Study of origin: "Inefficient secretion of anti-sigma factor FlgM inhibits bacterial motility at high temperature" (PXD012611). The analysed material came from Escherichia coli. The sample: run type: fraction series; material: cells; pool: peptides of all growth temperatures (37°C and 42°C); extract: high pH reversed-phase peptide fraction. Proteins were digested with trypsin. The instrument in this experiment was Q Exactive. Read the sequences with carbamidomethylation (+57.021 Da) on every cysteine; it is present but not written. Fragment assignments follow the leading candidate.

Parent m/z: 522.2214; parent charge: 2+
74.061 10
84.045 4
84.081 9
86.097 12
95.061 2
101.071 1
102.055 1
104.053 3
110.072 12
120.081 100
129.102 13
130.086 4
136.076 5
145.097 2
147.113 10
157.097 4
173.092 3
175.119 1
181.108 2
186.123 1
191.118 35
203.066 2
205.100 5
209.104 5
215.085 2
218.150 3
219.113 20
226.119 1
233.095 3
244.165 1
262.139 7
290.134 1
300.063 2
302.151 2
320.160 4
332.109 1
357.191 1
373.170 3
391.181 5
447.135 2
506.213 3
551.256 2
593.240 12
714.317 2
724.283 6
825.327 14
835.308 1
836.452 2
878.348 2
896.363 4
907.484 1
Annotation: y1 (147.113) | y2 (262.139) | y3 (391.181) | y4 (506.213) | y5 (593.240) | y6 (724.283) | y7 (825.327) | y8 (896.363) | b2 (219.113) | b3 (320.160) | y1-H2O (129.102) | y1-NH3 (130.086) | y3-H2O (373.170) | y8-H2O (878.348) | b3-H2O (302.151) | a2 (191.118) | internal AT-CO (145.097) | internal AT (173.092) | internal SD (203.066) | internal TM-CO (205.100) | internal TM-H2O (215.085) | internal TM (233.095) | internal SDE (332.109) | internal SDED (447.135) | imm. T (74.061) | imm. E-H2O (84.045) | imm. K-NH3 (84.081) | imm. E (102.055) | imm. M (104.053) | imm. F (120.081)
First choice: FATMSDEDK
Probability: 99%
Runners-up: n/a
Calculated mass: 1042.4277 Da | Precursor error: +0.5 ppm | Matched intensity: 82% | Backbone bonds with an ion: 8 of 8 | Protein's organism: Escherichia coli | Neutral mass: 1042.428 Da | Order taken from the database: none